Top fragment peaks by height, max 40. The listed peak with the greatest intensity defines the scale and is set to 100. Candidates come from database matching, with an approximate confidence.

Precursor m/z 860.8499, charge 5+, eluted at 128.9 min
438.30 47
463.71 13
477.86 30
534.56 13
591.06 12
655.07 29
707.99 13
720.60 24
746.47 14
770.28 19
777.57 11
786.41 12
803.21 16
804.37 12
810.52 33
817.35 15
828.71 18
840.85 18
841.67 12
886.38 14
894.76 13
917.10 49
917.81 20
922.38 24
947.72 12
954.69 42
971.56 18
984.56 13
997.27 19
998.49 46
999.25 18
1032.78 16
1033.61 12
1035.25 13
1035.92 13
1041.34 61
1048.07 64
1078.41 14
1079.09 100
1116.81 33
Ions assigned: 1041.34 [y23+++], 917.10 [y20+++], 438.30 [y5++], 998.49 [y22+++], 954.69 [y21+++ or b6], 810.52 [y13++], 477.86 [b6++], 655.07 [b9++], 720.60 [b10++], 770.28 [y17+++], 997.27 [b14++], 803.21 [y18+++], 1032.78 [b15++], 817.35 [b5], 894.76 [b18+++], 534.56 [b7++], 591.06 [b8++], 947.72 [b13++]
Ranked matches:
#1 (+229.16)-DVMQNHLLQMLC(+125.05)LVAMEK(+229.16)PATTGSDDVRDEK(+229.16) - 90%
Elemental formula: C175[13C]12H310N45[15N]3O58S4
Calculated monoisotopic mass: 4299.1980 Da
Share of listed intensity explained: 51%
Bonds covered: 12 of 30
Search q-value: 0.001
From protein: Glucose-6-phosphate 1-dehydrogenase X (G6pdx, Q00612)
Position in protein: 258-288
Protein's organism: Mus musculus
Measured neutral mass: 4299.213 Da

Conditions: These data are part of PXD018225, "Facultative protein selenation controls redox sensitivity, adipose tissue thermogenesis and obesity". The biological source of the sample is Mus musculus. Proteins were cut into peptides with trypsin. Fragment spectra were generated by CID and measured on LTQ Orbitrap Velos. Fragment tolerance: 0.5 m/z.